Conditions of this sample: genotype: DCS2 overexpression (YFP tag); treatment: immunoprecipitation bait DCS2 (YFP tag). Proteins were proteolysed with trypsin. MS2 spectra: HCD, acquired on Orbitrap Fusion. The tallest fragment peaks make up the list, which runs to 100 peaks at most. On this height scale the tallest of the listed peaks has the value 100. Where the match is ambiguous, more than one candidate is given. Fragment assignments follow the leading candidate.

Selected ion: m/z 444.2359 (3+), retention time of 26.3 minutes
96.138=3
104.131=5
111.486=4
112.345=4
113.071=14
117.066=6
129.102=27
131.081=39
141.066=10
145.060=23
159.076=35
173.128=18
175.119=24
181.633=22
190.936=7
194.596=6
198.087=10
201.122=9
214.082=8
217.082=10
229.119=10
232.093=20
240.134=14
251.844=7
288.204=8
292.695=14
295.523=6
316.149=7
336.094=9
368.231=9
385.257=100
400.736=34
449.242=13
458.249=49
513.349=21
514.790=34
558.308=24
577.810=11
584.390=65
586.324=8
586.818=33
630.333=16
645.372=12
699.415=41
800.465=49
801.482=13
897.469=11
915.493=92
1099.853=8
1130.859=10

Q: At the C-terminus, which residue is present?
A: Arginine (R)

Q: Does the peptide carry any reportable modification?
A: No, there is none to report.

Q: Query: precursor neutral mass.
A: Neutral mass = 3 × (m/z − 1.00728) = 1329.686 Da.

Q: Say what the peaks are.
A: 117.066 [internal SG-CO], 131.081 [a2+], 141.066 [b2-H2O+], 145.060 [internal SG], 159.076 [b2+], 173.128 [internal SL-CO], 175.119 [y1+], 198.087 [b3-H2O+], 201.122 [internal SL], 214.082 [internal SGS-H2O], 217.082 [internal DT], 229.119 [internal LD], 232.093 [internal SGS], 288.204 [y2+], 292.695 [y5++], 316.149 [internal SLD], 368.231 [y3-NH3+], 385.257 [y3+], 400.736 [y7++], 449.242 [y8-H2O++], 458.249 [y8++], 513.349 [y4+], 514.790 [y9++], 558.308 [y10++], 577.810 [y11-H2O++], 584.390 [y5+], 586.818 [y11++], 630.333 [y12++], 699.415 [y6+], 800.465 [y7+], 915.493 [y8+]

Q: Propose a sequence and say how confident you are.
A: ASGSLDTDAKPIR (0.99)

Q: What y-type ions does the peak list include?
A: y1, y2, y3, y4, y5, y6, y7, y8, y9, y10, y11 and y12.